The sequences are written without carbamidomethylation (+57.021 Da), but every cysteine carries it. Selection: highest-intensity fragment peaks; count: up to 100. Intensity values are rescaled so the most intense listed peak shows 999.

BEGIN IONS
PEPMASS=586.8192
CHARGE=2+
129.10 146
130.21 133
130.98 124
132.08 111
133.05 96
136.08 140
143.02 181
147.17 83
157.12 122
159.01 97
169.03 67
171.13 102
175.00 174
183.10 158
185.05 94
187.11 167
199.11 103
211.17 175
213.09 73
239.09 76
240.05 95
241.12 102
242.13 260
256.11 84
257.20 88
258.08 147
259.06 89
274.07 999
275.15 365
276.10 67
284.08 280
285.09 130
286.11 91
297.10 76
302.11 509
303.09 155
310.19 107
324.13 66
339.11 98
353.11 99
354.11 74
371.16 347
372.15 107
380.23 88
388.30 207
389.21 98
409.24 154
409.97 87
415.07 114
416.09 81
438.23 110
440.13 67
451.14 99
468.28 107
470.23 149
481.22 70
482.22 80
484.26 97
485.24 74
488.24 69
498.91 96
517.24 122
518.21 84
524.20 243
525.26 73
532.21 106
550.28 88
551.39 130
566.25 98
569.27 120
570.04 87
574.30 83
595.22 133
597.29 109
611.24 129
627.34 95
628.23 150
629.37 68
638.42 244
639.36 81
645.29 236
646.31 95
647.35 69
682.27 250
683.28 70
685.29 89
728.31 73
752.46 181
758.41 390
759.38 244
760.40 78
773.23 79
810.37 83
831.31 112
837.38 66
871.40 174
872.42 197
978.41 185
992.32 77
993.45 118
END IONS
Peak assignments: 147.17 y1; 275.15 y2; 388.30 y3; 517.24 y4; 645.29 y5; 758.41 y6; 871.40 y7; 302.11 b2; 415.07 b3; 129.10 y1-H2O; 258.08 y2-NH3; 627.34 y5-H2O; 284.08 b2-H2O; 274.07 a2; 371.16 y3-NH3 or y6-H2O++; 159.01 immonium W; 646.31 y5 isotope; 759.38 y6 isotope
Putative peptide: DWIIQELQK
Match probability: 99%
Lower-ranked matches: none close
Mods: none
Calculated mass: 1171.6237 Da
Matched intensity: 34%
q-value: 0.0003
From protein: Aminotransferase (Tery_3525, Q10YR0)
Residues: 318-326
Neutral mass: 1171.624 Da
Stretches of unproven order: D1-W2

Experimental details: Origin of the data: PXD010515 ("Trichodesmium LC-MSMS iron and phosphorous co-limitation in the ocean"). This sample is of Trichodesmium erythraeum IMS101 origin. Experimental condition: strain: IMS101. Proteolysis was carried out with trypsin. Acquired on Orbitrap Fusion. Fragment m/z values are accurate only to about 0.5.